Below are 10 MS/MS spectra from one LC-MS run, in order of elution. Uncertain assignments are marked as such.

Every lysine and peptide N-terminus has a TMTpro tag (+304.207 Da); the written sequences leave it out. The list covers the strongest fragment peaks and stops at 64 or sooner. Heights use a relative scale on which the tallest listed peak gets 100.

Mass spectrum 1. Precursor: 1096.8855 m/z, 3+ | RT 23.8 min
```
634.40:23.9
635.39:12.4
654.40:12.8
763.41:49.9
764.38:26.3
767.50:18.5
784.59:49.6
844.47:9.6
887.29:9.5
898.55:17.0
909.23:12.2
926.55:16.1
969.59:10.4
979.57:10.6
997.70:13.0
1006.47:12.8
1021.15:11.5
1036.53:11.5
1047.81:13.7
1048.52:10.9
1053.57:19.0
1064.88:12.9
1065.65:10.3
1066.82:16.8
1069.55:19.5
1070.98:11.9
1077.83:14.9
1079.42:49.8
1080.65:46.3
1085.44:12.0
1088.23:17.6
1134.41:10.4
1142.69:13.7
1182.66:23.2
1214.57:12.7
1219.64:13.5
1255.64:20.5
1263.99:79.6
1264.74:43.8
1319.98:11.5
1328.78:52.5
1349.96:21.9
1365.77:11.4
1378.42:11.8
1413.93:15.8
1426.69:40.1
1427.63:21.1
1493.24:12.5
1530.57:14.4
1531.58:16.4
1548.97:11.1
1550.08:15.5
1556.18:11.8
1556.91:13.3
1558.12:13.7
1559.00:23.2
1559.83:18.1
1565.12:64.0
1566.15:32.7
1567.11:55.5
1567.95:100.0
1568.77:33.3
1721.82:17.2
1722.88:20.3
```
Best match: TGQGDYPLNNELDKEQEDVASTTR
Confidence in the match: fairly high
Other contenders: nothing close
Peak assignments:
* 634.40 = y6
* 635.39 = y6 M+1
* 763.41 = b5
* 764.38 = b5 M+1
* 784.59 = y11²⁺
* 898.55 = y13²⁺ or a6
* 926.55 = b6
* 1006.47 = y9
* 1077.83 = b14²⁺
* 1263.99 = y19²⁺
* 1349.96 = y21²⁺
* 1413.93 = y22²⁺
* 1548.97 = b23-H2O²⁺
* 1567.95 = y11
* 1568.77 = y11 M+1
* 1721.82 = b13
* 1722.88 = b13 M+1

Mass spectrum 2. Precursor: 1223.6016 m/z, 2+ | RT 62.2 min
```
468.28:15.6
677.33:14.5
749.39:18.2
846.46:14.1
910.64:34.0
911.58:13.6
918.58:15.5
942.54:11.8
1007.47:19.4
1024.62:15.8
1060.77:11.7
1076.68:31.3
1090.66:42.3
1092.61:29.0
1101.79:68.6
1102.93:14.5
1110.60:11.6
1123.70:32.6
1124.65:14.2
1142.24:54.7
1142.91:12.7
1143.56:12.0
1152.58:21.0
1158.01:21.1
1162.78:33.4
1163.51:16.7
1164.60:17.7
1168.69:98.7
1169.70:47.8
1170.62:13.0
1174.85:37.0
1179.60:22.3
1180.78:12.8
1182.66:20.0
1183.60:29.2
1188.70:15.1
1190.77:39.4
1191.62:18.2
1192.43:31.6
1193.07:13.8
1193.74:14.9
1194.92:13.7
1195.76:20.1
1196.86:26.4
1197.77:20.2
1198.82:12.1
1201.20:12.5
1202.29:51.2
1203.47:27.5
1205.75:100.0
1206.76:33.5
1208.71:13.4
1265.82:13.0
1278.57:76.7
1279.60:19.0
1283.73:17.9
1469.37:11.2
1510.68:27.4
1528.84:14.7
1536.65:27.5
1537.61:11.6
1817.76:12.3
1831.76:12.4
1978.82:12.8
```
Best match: YFSSENMDGSNPALNVLQR
Confidence in the match: fairly high
Other contenders: nothing close
Peak assignments:
* 468.28 = b1
* 910.64 = y8
* 911.58 = y8 M+1
* 918.58 = b5
* 1024.62 = y9
* 1163.51 = b7
* 1168.69 = y11
* 1169.70 = y11 M+1
* 1278.57 = b8
* 1279.60 = b8 M+1
* 1283.73 = y12
* 1510.68 = y14-H2O
* 1528.84 = y14
* 1536.65 = b11
* 1537.61 = b11 M+1
* 1817.76 = b14
* 1831.76 = y17
* 1978.82 = y18

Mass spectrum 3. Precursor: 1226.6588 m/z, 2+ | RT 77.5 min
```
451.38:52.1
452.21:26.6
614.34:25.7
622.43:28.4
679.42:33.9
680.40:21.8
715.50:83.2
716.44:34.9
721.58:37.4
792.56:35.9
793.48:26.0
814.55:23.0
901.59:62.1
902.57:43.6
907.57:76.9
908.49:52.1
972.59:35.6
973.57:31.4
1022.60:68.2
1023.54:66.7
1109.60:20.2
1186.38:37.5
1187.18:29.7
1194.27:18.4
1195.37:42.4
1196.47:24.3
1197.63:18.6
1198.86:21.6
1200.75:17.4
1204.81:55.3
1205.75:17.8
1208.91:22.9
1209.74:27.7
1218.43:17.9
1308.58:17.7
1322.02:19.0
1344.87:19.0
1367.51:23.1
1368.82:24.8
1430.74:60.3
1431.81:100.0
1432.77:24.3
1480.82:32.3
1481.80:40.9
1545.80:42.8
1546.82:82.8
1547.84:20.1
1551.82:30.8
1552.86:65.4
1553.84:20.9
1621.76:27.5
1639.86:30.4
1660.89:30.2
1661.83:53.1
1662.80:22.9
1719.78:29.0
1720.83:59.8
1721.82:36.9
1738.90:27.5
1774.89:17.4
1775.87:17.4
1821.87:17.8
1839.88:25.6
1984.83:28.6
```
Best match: FNLIDDSSGNLASVTYK
Confidence in the match: high
Other contenders: nothing close
Peak assignments:
* 451.38 = y1
* 614.34 = y2
* 679.42 = b3
* 715.50 = y3
* 716.44 = y3 M+1
* 792.56 = b4
* 814.55 = y4
* 901.59 = y5
* 902.57 = y5 M+1
* 907.57 = b5
* 908.49 = b5 M+1
* 972.59 = y6
* 1022.60 = b6
* 1109.60 = b7
* 1430.74 = y11
* 1480.82 = b11
* 1545.80 = y12
* 1551.82 = b12
* 1621.76 = b13-NH3
* 1660.89 = y13
* 1821.87 = b15-NH3

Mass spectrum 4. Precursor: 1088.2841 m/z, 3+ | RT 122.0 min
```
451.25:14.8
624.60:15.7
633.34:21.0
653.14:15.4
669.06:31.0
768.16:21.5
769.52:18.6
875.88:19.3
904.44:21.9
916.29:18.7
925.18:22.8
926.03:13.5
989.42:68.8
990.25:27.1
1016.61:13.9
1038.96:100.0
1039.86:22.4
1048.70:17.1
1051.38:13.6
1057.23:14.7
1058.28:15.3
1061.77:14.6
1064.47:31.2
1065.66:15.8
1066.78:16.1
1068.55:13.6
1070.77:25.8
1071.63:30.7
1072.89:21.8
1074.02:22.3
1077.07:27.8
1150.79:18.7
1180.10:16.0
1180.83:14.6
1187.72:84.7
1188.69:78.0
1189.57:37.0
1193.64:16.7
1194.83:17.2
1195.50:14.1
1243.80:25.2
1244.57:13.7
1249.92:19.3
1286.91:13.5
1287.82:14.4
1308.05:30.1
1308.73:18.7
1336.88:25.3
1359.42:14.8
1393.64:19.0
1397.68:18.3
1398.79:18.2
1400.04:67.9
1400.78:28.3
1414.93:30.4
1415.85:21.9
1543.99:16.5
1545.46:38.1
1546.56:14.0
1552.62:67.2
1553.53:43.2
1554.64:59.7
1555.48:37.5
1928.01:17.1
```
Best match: LQTQEKPNTTVQVPAFLQELVDR
Confidence in the match: fairly high
Other contenders: nothing close
Peak assignments:
* 669.06 = b6²⁺
* 875.88 = b10²⁺
* 904.44 = b5
* 925.18 = b11²⁺
* 989.42 = b12²⁺
* 1038.96 = b13²⁺
* 1180.10 = y18²⁺
* 1187.72 = y10
* 1188.69 = y10 M+1
* 1243.80 = b17-H2O²⁺
* 1286.91 = y11
* 1308.73 = y20²⁺
* 1336.88 = b6
* 1359.42 = y21²⁺
* 1414.93 = y12
* 1415.85 = y12 M+1

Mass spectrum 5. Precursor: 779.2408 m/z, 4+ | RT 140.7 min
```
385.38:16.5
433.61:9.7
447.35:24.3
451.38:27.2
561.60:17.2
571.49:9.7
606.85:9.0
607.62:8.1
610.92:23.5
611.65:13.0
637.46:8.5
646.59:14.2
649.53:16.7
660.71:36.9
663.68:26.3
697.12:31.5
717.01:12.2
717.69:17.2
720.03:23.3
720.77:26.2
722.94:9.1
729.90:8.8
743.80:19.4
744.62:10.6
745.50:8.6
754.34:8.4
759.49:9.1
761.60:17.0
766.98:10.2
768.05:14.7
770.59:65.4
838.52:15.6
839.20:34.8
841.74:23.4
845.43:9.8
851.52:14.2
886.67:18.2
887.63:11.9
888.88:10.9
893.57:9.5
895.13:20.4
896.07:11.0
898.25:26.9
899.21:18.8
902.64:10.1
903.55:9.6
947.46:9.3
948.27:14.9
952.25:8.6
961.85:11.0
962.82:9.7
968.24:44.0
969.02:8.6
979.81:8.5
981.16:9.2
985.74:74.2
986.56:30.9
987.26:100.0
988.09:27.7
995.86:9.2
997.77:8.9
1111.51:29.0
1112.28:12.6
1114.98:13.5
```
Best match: GKVPMVVLQDILAVRPPQIK
Confidence in the match: high
Other contenders: nothing close
Peak assignments:
* 447.35 = b3²⁺
* 451.38 = y1
* 561.60 = b5²⁺ or y12³⁺
* 610.92 = b6²⁺
* 660.71 = b7²⁺
* 717.01 = b8²⁺
* 720.03 = y10²⁺
* 838.52 = b10²⁺
* 841.74 = y12²⁺
* 893.57 = b3
* 895.13 = b11²⁺
* 898.25 = y13²⁺
* 987.26 = b13²⁺
* 1111.51 = y17²⁺
* 1114.98 = b15²⁺

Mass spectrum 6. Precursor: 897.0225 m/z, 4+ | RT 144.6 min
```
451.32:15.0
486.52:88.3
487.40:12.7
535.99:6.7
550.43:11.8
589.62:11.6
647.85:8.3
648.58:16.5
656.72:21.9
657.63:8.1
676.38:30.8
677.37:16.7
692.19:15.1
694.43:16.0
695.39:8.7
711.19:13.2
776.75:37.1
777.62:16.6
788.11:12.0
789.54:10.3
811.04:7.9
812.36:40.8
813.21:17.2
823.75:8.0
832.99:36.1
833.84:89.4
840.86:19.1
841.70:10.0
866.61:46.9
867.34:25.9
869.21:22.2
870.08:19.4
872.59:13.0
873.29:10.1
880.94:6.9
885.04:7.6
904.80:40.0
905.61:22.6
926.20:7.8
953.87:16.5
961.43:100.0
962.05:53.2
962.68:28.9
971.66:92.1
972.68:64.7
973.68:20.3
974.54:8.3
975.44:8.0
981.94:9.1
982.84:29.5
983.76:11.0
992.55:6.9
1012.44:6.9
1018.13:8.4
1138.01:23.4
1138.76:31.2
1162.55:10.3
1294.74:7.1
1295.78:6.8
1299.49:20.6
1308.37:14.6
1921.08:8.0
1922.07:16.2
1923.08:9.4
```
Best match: GPPPSGIATLVSGIAGGAIPGQAPGSVPGPGLVK
Confidence in the match: fairly high
Other contenders: nothing close
Peak assignments:
* 451.32 = y1
* 486.52 = y7²⁺
* 535.99 = y8²⁺
* 550.43 = y2
* 656.72 = y11²⁺
* 692.19 = y12²⁺
* 776.75 = b14²⁺
* 832.99 = y15²⁺
* 869.21 = b17²⁺
* 904.80 = b18²⁺
* 953.87 = y18²⁺
* 961.43 = b19²⁺
* 971.66 = y7
* 972.68 = y7 M+1
* 981.94 = y19²⁺
* 1921.08 = b19

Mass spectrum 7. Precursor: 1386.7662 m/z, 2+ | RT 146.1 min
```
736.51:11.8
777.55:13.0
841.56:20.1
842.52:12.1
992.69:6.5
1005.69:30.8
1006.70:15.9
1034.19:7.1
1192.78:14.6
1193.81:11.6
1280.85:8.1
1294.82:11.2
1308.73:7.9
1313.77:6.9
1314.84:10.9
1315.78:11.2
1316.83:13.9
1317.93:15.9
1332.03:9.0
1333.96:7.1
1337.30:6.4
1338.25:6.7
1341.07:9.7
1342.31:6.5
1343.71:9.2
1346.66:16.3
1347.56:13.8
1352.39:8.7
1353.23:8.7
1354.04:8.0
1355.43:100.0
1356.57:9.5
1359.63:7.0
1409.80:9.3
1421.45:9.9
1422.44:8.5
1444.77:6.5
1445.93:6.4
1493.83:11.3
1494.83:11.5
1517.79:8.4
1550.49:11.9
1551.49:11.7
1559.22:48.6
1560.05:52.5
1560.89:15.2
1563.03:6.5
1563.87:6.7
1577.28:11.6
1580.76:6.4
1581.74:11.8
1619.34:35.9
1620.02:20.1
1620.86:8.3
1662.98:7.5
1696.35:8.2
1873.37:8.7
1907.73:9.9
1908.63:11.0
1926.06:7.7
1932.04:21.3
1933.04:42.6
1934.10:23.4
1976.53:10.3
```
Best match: YM[Oxidation]LLPNQVWDSIIQQATK
Confidence in the match: low
Other contenders: nothing close
Peak assignments:
* 841.56 = b4
* 842.52 = b4 M+1
* 992.69 = y6
* 1192.78 = y8
* 1193.81 = y8 M+1
* 1493.83 = y10
* 1494.83 = y10 M+1
* 1563.03 = b10-H2O
* 1563.87 = b10-NH3
* 1580.76 = b10
* 1932.04 = y14

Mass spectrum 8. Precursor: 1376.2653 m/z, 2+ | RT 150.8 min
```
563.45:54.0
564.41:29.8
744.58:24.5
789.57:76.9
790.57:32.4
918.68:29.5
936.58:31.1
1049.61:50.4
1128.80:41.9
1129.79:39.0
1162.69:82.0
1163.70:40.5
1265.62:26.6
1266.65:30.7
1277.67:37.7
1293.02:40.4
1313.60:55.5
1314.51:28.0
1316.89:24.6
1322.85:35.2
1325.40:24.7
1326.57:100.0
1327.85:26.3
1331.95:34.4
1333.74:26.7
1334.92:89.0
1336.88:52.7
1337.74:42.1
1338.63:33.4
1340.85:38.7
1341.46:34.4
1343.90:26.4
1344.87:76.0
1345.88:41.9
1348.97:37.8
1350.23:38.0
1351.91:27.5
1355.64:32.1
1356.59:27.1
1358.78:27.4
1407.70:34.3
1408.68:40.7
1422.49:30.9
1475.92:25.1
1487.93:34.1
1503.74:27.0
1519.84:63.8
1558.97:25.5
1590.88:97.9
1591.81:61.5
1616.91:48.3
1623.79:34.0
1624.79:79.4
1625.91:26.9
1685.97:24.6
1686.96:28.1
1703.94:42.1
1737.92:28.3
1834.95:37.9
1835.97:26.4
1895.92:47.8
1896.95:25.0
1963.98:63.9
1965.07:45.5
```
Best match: ILGGVISAISEAAAQYNPEPPPPR
Confidence in the match: fairly high
Other contenders: nothing close
Peak assignments:
* 563.45 = y5
* 744.58 = b5
* 789.57 = y7
* 790.57 = y7 M+1
* 1128.80 = b9
* 1265.62 = y11
* 1316.89 = a11
* 1327.85 = b11-NH3
* 1336.88 = y12
* 1337.74 = y12 M+1
* 1344.87 = b11
* 1345.88 = b11 M+1
* 1407.70 = y13
* 1623.79 = y15
* 1685.97 = b15
* 1686.96 = b15 M+1

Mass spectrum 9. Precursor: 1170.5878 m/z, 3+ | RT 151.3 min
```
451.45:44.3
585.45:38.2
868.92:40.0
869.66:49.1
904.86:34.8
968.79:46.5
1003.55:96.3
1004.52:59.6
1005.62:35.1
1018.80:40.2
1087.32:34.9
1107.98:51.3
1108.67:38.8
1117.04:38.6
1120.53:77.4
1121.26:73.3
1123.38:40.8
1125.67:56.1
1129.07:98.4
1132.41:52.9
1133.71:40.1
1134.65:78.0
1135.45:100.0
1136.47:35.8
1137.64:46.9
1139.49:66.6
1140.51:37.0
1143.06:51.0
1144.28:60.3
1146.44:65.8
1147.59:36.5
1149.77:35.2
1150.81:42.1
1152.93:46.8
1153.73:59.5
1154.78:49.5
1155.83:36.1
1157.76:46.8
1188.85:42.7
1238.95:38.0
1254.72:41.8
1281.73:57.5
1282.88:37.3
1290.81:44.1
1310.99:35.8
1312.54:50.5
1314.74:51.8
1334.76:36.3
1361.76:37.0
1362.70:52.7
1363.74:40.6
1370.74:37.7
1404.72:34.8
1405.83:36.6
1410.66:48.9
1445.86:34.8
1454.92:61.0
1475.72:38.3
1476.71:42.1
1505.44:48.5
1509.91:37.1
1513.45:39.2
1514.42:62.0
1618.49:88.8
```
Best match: GLSISGEGGAFEQQAAGAVLDLMGDEAQNLTR
Confidence in the match: low
Other contenders: nothing close
Peak assignments:
* 904.86 = b16²⁺
* 968.79 = b18²⁺
* 1003.55 = y9
* 1004.52 = y9 M+1
* 1132.41 = b21²⁺
* 1133.71 = b10
* 1134.65 = y10
* 1188.85 = b22²⁺
* 1281.73 = y25²⁺
* 1362.70 = y12
* 1363.74 = y12 M+1
* 1404.72 = b26²⁺
* 1475.72 = y13
* 1476.71 = y13 M+1

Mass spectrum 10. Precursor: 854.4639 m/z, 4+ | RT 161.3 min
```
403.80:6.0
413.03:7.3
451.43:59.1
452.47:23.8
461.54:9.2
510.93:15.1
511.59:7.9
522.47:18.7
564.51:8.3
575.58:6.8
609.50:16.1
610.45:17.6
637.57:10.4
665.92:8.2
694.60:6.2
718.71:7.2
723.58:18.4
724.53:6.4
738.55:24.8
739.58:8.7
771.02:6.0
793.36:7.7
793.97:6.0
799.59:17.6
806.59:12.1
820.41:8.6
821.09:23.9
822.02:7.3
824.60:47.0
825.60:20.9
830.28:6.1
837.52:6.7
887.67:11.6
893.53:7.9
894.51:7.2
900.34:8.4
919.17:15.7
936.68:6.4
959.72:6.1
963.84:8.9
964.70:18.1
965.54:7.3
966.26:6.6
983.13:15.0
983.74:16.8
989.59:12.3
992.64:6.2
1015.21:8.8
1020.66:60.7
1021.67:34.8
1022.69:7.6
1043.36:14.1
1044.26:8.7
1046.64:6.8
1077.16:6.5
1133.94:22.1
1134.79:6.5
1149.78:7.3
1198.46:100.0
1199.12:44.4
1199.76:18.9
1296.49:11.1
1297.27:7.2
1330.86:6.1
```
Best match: ASFITPVPGGVGPMTVAMLMQSTVESAK
Confidence in the match: fairly high
Other contenders: nothing close
Peak assignments:
* 451.43 = y1
* 452.47 = y1 M+1
* 510.93 = b7²⁺
* 522.47 = y2
* 609.50 = y3
* 610.45 = b3
* 723.58 = b4
* 724.53 = b4 M+1
* 738.55 = y4
* 739.58 = y4 M+1
* 799.59 = b14-H2O²⁺
* 806.59 = b5-H2O
* 824.60 = b5
* 825.60 = b5 M+1
* 837.52 = y5
* 966.26 = y15²⁺
* 1020.66 = b7
* 1021.67 = b7 M+1
* 1043.36 = y17²⁺
* 1149.78 = y20²⁺
* 1198.46 = y21²⁺
* 1296.49 = y23²⁺
* 1330.86 = b11

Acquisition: The sample originates from Homo sapiens. Experimental condition: strain: HEK293T; material: cultured cells; extract: AHA-labelled newly synthesized proteins, streptavidin enrichment. The proteins underwent trypsin digestion. The spectra come from Orbitrap Fusion Lumos, and fragmentation was by CID. MS2 resolution: low (0.5 m/z tolerance).